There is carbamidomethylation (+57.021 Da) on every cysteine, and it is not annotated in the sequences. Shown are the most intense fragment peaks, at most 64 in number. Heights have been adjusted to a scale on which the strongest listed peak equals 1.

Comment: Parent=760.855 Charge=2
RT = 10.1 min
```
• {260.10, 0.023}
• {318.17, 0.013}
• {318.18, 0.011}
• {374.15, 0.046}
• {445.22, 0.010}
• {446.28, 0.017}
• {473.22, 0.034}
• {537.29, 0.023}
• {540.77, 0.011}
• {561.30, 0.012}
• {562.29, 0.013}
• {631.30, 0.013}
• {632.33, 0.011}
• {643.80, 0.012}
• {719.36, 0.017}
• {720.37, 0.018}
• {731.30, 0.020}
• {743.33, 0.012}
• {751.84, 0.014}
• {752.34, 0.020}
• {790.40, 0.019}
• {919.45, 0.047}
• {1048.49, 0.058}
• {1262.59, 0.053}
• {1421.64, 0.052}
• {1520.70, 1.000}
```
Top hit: VCNVEEASADKGNK
Chance of being right: 0.99
PTMs: only the fixed ones
Monoisotopic mass: 1519.6937 Da
Protein match: Ribosome-binding ATPase YchF (ychF, A0A0H3C709)
Species: Caulobacter vibrioides
Neutral mass: 1519.695 Da
Cleavage: one end was not made by the enzyme
Order not fixed by the main ion series: D10-K11, G12-K14
Assignments:
p: 1520.70
y_10: 1048.49
y_13: 1421.64
y_9: 919.45
b_3: 374.15
b_4: 473.22
b_2: 260.10
p-NH3^2+: 752.34
b_6: 731.30
y_8: 790.40
y_7: 719.36
p-H2O^2+: 751.84
y_12^2+: 631.30
y_5: 561.30
y_3: 318.18
y_6: 632.33
a_4: 445.22

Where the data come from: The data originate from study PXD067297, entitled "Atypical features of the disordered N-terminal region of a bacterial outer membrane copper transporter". In terms of species, the sample is from Caulobacter vibrioides NA1000. Experimental condition: strain: NA1000; medium: PYE. The sample was digested using trypsin. Instrument: timsTOF Pro.